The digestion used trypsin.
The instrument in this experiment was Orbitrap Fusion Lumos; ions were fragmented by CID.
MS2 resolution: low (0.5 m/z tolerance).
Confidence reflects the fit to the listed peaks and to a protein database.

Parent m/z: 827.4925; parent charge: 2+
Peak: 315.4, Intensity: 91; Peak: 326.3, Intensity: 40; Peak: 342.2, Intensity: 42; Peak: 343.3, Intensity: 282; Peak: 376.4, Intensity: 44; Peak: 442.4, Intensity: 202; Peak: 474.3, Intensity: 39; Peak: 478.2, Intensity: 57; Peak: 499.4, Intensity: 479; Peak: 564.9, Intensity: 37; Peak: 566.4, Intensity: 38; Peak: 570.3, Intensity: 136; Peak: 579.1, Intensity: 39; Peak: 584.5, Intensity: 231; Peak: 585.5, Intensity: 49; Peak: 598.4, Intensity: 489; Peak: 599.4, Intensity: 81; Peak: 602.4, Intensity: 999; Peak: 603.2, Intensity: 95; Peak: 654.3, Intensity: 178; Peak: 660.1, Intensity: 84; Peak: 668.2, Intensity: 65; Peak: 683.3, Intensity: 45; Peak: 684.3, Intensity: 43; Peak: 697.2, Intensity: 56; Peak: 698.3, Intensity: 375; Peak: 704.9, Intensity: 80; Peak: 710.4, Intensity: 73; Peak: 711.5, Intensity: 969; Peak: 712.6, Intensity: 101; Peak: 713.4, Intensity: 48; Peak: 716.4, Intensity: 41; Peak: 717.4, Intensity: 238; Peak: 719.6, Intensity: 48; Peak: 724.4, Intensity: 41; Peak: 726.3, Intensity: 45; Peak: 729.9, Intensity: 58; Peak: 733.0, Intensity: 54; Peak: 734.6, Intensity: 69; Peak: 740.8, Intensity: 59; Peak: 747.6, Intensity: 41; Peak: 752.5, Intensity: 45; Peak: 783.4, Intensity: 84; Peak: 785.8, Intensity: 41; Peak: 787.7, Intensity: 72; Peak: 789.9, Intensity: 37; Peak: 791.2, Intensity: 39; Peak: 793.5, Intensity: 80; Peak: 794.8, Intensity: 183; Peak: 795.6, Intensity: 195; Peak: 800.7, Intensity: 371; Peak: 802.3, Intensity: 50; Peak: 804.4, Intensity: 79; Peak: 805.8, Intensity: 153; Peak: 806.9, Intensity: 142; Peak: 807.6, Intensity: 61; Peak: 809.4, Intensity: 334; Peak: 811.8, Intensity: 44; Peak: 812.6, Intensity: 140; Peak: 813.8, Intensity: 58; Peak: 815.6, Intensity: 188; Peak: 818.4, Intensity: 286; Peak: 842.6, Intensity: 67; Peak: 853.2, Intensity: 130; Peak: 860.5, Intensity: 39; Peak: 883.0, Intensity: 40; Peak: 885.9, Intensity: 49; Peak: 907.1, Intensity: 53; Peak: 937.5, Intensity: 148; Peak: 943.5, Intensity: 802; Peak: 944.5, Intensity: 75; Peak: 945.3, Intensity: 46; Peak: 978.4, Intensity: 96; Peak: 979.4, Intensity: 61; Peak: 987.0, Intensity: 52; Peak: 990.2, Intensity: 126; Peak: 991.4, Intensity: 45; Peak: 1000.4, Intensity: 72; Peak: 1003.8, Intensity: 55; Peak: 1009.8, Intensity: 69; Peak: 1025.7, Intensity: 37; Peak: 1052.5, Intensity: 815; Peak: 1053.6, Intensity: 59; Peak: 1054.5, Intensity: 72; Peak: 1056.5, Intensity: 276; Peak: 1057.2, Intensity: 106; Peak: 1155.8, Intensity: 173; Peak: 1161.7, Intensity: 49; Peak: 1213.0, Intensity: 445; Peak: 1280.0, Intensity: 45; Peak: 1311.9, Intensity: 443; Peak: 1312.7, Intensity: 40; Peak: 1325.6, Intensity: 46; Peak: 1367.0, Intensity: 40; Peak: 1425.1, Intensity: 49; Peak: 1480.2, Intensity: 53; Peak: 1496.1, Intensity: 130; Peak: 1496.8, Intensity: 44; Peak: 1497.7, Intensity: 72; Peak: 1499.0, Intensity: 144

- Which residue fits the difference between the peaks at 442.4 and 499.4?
  The distance between the peaks is 57.0, which fits the residue mass of glycine (G), 57.0.

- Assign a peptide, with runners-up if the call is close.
  [TMT6plex]-LVGVIPEDQSVLR (near certain, 99%)

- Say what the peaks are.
  602.4 (y5) | 711.5 (b5) | 1052.5 (b8) | 943.5 (y8) | 598.4 (b4) | 499.4 (b3) | 1213.0 (y11) | 1311.9 (y12) | 818.4 (precursor-H2O^2+) | 343.3 (b1) | 1056.5 (y9) | 717.4 (y6) | 584.5 (y5-H2O) | 442.4 (b2) | 1155.8 (y10) | 937.5 (b7) | 570.3 (a4) | 712.6 (b5 isotope) | 603.2 (y5 isotope) | 315.4 (a1) | 599.4 (b4 isotope) | 944.5 (y8 isotope) | 1053.6 (b8 isotope) | 1312.7 (y12 isotope) | 474.3 (y4)

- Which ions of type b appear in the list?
  b1, b2, b3, b4, b5, b7 and b8.

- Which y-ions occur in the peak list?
  y4, y5, y6, y8, y9, y10, y11 and y12.